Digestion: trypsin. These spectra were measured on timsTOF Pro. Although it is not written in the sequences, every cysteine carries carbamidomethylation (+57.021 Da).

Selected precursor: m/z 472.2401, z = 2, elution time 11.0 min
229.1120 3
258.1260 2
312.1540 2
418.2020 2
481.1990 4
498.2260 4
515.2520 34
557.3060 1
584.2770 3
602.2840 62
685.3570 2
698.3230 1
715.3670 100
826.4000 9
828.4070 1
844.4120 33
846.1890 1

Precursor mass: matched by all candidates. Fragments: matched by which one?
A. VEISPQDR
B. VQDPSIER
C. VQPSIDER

The answer is A.

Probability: 99%
Fragment ions:
* 418.2020 = y3
* 515.2520 = y4
* 602.2840 = y5
* 715.3670 = y6
* 844.4120 = y7
* 498.2260 = y4-17
* 584.2770 = y5-18
* 826.4000 = y7-18